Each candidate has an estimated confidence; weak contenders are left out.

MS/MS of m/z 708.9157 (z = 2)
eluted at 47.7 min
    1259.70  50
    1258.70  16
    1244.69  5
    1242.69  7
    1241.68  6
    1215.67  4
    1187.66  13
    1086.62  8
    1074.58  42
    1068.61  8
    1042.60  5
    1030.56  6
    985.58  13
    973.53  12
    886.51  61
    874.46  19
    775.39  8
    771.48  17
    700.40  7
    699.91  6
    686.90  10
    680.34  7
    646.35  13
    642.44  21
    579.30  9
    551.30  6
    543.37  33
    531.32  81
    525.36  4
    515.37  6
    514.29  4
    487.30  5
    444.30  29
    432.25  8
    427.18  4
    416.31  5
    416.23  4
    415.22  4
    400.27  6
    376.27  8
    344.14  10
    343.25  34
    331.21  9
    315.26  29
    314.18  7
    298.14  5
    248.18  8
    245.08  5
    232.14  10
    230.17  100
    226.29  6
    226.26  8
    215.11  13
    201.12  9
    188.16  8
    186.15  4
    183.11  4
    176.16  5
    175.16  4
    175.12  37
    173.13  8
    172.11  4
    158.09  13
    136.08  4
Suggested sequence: [TMT6plex]-LTVVEDVTVGR (prob. 99%)
Mods: a TMT 6/10/11-plex tag on the N-terminus
Protein match: Zinc finger FYVE domain-containing protein 21 (ZFYVE21, Q9BQ24)
Protein positions: 201-211
Organism: Homo sapiens
Order not fixed by the main ion series: none
Ion assignments: 175.12 [y1], 232.14 [y2], 331.21 [y3], 432.25 [y4], 531.32 [y5], 646.35 [y6], 775.39 [y7], 874.46 [y8], 973.53 [y9], 1074.58 [y10], 343.25 [b1], 444.30 [b2], 543.37 [b3], 642.44 [b4], 771.48 [b5], 886.51 [b6], 985.58 [b7], 1086.62 [b8], 158.09 [y1-17], 215.11 [y2-17], 314.18 [y3-17], 514.29 [y5-17], 1068.61 [b8-18], 315.26 [a1], 416.31 [a2], 515.37 [a3], 699.91 [precursor-18(2+)], 700.40 [precursor-17(2+)], 173.13 [TV-28 internal], 183.11 [TV-18 internal], 201.12 [TV internal], 245.08 [ED internal], 344.14 [VED internal], 230.17 [tag ion]

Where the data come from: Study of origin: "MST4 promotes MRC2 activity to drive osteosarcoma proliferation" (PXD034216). Sampled organism(s): Homo sapiens. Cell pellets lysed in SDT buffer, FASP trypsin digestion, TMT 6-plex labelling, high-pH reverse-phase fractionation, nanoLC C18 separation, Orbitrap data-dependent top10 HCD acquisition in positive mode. Recorded for this sample: strain: SaOS-2; material: osteosarcoma cells; tmt mix: MST4 overexpression and empty vector control, three replicates each. Proteins were subjected to digestion with trypsin. Instrument: Orbitrap Fusion (fragmentation by HCD).